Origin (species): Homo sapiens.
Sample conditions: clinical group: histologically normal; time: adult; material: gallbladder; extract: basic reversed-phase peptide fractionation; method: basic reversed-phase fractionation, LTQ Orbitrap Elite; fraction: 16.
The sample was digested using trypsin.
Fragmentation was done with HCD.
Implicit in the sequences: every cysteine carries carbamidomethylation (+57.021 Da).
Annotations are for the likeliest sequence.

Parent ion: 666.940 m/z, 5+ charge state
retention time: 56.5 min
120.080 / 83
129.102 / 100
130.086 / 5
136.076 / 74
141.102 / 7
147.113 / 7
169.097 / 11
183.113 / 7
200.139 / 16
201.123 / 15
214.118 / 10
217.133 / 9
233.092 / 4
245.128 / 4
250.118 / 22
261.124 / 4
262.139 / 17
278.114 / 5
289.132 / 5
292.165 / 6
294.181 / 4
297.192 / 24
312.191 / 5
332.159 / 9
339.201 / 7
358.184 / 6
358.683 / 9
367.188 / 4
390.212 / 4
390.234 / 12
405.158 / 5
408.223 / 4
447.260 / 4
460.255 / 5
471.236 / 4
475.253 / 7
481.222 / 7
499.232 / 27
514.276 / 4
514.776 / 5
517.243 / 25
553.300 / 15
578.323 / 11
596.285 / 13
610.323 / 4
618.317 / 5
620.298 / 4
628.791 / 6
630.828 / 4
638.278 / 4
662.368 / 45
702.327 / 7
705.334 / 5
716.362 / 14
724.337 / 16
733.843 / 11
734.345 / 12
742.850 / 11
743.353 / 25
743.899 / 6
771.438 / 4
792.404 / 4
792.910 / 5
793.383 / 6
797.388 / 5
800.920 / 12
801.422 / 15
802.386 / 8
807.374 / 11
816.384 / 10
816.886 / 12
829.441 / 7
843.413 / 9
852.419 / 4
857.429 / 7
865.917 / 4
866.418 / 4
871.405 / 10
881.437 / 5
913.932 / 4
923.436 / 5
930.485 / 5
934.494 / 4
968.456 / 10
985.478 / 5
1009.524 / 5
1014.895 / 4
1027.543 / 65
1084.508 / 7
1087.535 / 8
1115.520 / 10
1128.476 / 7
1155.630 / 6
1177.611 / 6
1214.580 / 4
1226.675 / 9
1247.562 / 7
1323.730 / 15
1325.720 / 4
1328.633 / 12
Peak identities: 147.113 -> y1+ | 262.139 -> y2+ | 390.234 -> y3+ | 553.300 -> y4+ | 716.362 -> y5+ | 358.683 -> y5++ | 829.441 -> y6+ | 930.485 -> y7+ | 1027.543 -> y8+ | 514.276 -> y8++ | 1155.630 -> y9+ | 578.323 -> y9++ | 1226.675 -> y10+ | 1323.730 -> y11+ | 662.368 -> y11++ | 743.899 -> y12++ | 800.920 -> y13++ | 1009.524 -> y17++ | 857.429 -> y22+++ | 517.243 -> b4+ | 742.850 -> b13++ | 816.384 -> b14++ | 865.917 -> b15++ | 702.327 -> b18+++ | 129.102 -> y1-H2O+ | 130.086 -> y1-NH3+ | 792.404 -> y13-NH3++ | 339.201 -> b3-H2O+ | 499.232 -> b4-H2O+ | 250.118 -> b4-H2O++ | 596.285 -> b5-H2O+ | 743.353 -> b6-H2O+ | 705.334 -> b12-H2O++ | 733.843 -> b13-H2O++ | 807.374 -> b14-H2O++ | 913.932 -> b16-H2O++ | 201.123 -> a2+ | 141.102 -> PA-CO internal | 169.097 -> PA internal | 200.139 -> AK internal | 214.118 -> VN internal | 217.133 -> PF-CO internal | 245.128 -> PF internal | 261.124 -> YP internal | 278.114 -> NY internal | 289.132 -> KC internal | 292.165 -> YK internal | 294.181 -> PTL-H2O internal | 297.192 -> PAK internal | 312.191 -> PTL internal | 332.159 -> FPS internal | 405.158 -> CPF internal | 460.255 -> YPAK internal | 475.253 -> PTLY internal | 120.080 -> Imm-F | 136.076 -> Imm-Y | 514.776 -> y8++ M+1 | 734.345 -> b13-H2O++ M+1 | 792.910 -> y13-NH3++ M+1 | 801.422 -> y13++ M+1 | 816.886 -> b14++ M+1 | 866.418 -> b15++ M+1
Sequences that fit: {"EVKCPFPSRPDNGFVNYPAKPTLYYKDK": "99%"}
Modified residues: only the fixed ones | Elemental formula: C154H228N38O43S | Matched intensity: 80% | Species: Homo sapiens | Measured neutral mass: 3329.664 Da | Order not fixed by the main ion series: E1-C4, P5-F6, P7-D11, N12-G13